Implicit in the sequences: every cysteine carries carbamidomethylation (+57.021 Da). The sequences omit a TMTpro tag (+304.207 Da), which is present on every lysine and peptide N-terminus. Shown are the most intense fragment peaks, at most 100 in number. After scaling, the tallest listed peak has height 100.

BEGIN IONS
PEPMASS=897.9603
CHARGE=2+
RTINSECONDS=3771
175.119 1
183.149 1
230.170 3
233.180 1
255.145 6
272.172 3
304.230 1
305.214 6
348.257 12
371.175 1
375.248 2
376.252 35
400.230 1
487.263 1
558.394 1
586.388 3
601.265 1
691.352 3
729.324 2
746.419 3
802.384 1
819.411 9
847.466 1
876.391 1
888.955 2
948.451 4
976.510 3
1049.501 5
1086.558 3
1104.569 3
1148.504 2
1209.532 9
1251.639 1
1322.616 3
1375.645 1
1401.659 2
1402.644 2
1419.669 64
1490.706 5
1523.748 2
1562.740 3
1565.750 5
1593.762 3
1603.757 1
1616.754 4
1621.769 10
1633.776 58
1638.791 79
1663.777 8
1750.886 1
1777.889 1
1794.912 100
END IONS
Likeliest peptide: APLCTEQFGSGAPR - 99%
Modifications: only the fixed ones
Calculated monoisotopic mass: 1793.9055 Da
Backbone bonds with an ion: 12 of 13
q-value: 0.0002
Order taken from the database: G11-A12
Explained peaks: 175.119 = y1, 255.145 = y2-NH3, 272.172 = y2, 305.214 = intact tag, 348.257 = a1, 371.175 = internal PLC, 376.252 = b1, 400.230 = y4, 487.263 = y5, 558.394 = a3, 586.388 = b3, 601.265 = internal PLCTE, 691.352 = y7, 729.324 = internal PLCTEQ, 746.419 = b4, 802.384 = y8-NH3, 819.411 = y8, 847.466 = b5, 888.955 = parent-H2O++, 948.451 = y9, 976.510 = b6, 1049.501 = y10, 1086.558 = b7-H2O, 1104.569 = b7, 1209.532 = y11, 1251.639 = b8, 1322.616 = y12, 1401.659 = y13-H2O, 1402.644 = y13-NH3, 1419.669 = y13, 1523.748 = b12, 1794.912 = parent

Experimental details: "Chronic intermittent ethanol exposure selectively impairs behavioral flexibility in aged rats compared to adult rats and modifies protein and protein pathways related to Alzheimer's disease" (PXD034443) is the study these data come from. This one is from Rattus norvegicus. Conditions of this sample: material: hippocampus; time: young adult (8 weeks old at start); tmt mix: ethanol gavage and water gavage rats; fraction: 1. The sample was digested using trypsin. Recorded on Q Exactive HF.